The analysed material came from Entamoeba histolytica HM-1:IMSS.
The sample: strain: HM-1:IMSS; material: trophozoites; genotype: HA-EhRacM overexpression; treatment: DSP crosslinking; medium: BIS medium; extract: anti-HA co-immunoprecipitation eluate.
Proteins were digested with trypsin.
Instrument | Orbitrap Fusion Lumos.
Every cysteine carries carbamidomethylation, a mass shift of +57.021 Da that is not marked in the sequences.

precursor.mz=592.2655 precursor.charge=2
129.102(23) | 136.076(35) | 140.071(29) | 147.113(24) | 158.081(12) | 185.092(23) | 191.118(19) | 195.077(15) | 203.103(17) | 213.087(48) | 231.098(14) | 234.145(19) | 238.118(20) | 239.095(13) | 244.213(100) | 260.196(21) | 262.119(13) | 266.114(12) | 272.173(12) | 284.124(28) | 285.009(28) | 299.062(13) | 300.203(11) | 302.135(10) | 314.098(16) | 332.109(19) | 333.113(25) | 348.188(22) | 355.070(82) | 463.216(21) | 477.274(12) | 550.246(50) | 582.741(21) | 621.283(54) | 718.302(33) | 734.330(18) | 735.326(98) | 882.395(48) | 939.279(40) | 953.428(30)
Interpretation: ETAFNASDNSK (prob. 0.99)
Precursor error: +1.0 ppm
Share of listed intensity explained: 48%
Backbone bonds with an ion: 9 of 10
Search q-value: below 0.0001
Residues the ladder does not order: E1-T2
Assigned peaks: y1-H2O+ 129.102, y1+ 147.113, a2+ 203.103, b2-H2O+ 213.087, b2+ 231.098, y2+ 234.145, internal FN 262.119, b3-H2O+ 284.124, b3+ 302.135, y3+ 348.188, y4+ 463.216, y5+ 550.246, y6+ 621.283, y7-NH3+ 718.302, y7+ 735.326, y8+ 882.395, y9+ 953.428